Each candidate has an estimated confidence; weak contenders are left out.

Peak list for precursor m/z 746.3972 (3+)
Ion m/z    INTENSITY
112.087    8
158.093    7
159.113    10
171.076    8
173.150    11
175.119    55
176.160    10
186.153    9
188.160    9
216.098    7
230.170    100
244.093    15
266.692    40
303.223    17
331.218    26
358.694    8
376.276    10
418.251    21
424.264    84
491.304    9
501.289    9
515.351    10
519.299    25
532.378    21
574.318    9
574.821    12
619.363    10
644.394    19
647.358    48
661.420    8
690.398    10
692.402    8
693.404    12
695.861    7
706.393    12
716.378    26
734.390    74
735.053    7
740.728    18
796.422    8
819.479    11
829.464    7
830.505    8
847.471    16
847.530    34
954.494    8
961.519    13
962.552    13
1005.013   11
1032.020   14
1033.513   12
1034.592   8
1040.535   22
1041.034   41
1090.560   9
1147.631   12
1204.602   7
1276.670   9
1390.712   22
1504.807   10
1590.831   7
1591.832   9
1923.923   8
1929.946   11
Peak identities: 175.119 [y_1 +R] | 532.378 [y_2 +K(tmt)] | 266.692 [y_2(2+)] | 661.420 [y_3 +E] | 424.264 [y_5(2+) +SV] | 962.552 [y_6 +D] | 1147.631 [y_8 +NA] | 574.318 [y_8(2+)] | 1276.670 [y_9 +E] | 1390.712 [y_10 +N] | 695.861 [y_10(2+)] | 1590.831 [y_12 +SI] | 331.218 [b_1 +(tmt)-T] | 418.251 [b_2 +S] | 519.299 [b_3 +T] | 647.358 [b_4 +Q] | 734.390 [b_5 +S] | 847.471 [b_6 +I] | 961.519 [b_7 +N] | 1090.560 [b_8 +E] | 1204.602 [b_9 +N] | 158.093 [y_1-NH3] | 515.351 [y_2-NH3] | 644.394 [y_3-NH3] | 501.289 [b_3-H2O] | 716.378 [b_5-H2O] | 829.464 [b_6-H2O] | 303.223 [a_1] | 491.304 [a_3] | 619.363 [a_4] | 706.393 [a_5] | 819.479 [a_6] | 740.728 [p-NH3(3+)] | 216.098 [int QS] | 244.093 [int NE] | 112.087 [R-NH3 immonium] | 230.170 [intact tag] | 574.821 [y_8(2+) isotope] | 1591.832 [y_12 isotope]
Candidate peptides: {"(tmt)-TSTQSINENADSVEK(tmt)R": "high"}
Elemental formula: C86[13C]8H159N25[15N]2O35
Theoretical neutral mass: 2236.1701 Da
Error: -0.1 ppm
Explained intensity: 73%
Cleavages seen: 14 of 15
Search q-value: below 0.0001
Protein match: Karst, isoform E (kst, A8JNJ6)
Taxon: Drosophila melanogaster
Neutral mass: 2236.170 Da
Residues the ladder does not order: S12-V13

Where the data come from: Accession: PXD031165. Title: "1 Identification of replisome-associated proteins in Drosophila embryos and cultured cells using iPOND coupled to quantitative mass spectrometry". The origin of the sample is Drosophila melanogaster. Experimental condition: extract: iPOND streptavidin pull-down of EdU-labelled nascent chromatin; multiplexed conditions: EdU pulse and thymidine chase replicates. The peptides come from proteins digested with trypsin. Fragmentation type: HCD.